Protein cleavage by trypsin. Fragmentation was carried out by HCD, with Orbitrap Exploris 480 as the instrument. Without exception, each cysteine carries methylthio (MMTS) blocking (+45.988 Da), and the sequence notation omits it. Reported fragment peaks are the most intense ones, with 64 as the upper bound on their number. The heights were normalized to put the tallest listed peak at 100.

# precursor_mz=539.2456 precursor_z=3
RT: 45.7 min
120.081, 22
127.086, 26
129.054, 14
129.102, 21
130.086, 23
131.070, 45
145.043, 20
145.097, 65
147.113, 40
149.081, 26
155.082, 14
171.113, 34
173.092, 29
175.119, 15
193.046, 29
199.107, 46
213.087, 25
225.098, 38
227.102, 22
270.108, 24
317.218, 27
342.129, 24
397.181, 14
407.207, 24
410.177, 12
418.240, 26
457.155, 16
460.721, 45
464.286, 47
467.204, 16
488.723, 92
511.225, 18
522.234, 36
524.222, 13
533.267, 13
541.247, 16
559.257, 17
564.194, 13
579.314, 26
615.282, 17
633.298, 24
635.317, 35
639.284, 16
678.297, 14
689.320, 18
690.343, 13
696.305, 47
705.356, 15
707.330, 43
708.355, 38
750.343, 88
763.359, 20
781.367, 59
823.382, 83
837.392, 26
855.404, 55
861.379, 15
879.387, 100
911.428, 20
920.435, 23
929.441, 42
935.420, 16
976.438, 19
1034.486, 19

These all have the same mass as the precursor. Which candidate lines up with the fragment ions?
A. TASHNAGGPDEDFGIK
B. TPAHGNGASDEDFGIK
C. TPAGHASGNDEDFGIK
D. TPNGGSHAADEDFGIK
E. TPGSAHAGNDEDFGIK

Selected: A, TASHNAGGPDEDFGIK. Matches (b and y ions) = 14 for A, 9 for B, 9 for C, 8 for D and 8 for E.

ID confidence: 0.90
Annotation:
- y(1), 147.11
- y(3), 317.22
- y(4), 464.29
- y(5), 579.31
- y(6), 708.36
- y(7), 823.38
- y(8), 920.44
- y(8)++, 460.72
- y(10), 1034.49
- b(2), 173.09
- b(4), 397.18
- b(5), 511.23
- b(7), 639.28
- b(8), 696.31
- y(1)-H2O, 129.10
- y(1)-NH3, 130.09
- y(6)-H2O, 690.34
- b(2)-H2O, 155.08
- b(8)-H2O, 678.30
- a(2), 145.10
- int. GPD, 270.11
- int. PDE, 342.13
- int. ASHN, 410.18
- int. PDED, 457.16
- imm(F), 120.08